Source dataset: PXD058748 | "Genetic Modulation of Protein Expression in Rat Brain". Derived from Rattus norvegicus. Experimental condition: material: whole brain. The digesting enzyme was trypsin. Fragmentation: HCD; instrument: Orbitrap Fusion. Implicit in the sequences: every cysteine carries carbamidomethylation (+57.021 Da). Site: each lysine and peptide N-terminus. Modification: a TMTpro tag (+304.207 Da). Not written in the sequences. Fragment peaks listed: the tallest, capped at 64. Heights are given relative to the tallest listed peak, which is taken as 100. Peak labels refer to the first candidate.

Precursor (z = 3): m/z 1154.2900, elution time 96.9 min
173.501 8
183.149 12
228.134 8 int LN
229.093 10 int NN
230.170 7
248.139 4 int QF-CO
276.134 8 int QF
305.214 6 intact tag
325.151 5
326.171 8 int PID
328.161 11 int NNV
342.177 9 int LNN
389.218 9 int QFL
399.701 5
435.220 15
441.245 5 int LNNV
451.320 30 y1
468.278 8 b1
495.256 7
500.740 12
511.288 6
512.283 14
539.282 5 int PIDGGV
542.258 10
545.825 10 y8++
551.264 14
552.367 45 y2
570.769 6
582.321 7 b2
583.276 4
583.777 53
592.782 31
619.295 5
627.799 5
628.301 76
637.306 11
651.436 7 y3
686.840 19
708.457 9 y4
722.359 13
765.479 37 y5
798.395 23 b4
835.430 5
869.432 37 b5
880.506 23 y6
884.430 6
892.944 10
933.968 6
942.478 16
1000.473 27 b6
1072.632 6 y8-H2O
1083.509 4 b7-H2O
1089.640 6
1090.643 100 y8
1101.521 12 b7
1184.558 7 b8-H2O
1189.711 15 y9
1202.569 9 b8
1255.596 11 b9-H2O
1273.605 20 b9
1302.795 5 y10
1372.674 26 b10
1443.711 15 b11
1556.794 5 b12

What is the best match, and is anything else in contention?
{"YNTDAMTTAVALNNVQFLVPIDGGVTK": 0.99}

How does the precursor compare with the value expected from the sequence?
Referenced to the computed m/z of 1154.2929, the error is -2.5 ppm.

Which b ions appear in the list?
b1, b2, b4, b5, b6, b7, b8, b9, b10, b11 and b12.